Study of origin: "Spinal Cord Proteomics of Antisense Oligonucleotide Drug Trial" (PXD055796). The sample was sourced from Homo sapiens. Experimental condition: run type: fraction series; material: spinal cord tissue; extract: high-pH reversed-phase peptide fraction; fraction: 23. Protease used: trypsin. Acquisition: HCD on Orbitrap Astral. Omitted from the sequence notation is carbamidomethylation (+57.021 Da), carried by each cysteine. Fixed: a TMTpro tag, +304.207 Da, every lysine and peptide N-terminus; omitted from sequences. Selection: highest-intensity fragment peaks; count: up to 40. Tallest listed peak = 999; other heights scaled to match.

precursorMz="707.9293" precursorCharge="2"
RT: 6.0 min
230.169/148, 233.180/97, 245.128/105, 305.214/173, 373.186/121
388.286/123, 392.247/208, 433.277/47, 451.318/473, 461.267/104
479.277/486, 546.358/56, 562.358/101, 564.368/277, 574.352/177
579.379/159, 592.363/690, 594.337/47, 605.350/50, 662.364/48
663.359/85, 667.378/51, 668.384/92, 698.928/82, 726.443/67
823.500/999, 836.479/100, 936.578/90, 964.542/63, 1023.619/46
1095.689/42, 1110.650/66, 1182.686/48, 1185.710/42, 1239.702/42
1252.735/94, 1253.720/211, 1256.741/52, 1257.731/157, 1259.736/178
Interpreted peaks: 451.32 is y1, 579.38 is y2, 726.44 is y3, 823.50 is y4, 936.58 is y5, 1023.62 is y6, 392.25 is b1, 479.28 is b2, 592.36 is b3, 836.48 is b5, 964.54 is b6, 562.36 is y2-NH3, 461.27 is b2-H2O, 574.35 is b3-H2O, 564.37 is a3, 698.93 is parent-H2O 2+, 245.13 is int(PF), 373.19 is int(PFQ), 305.21 is cleaved tag
Best hit: SSLPFQK
Estimated confidence: confident
Mods: only the fixed ones
Elemental formula: C53[13C]14H109N11[15N]4O17
Theoretical neutral mass: 1413.8477 Da
Precursor mass error: -2.6 ppm
Matched intensity: 72%
Backbone bonds with an ion: 6 of 6
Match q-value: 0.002
Taxon: Homo sapiens
Neutral mass: 1413.844 Da
Peptide ends: one end was not made by the enzyme
Residues the ladder does not order: none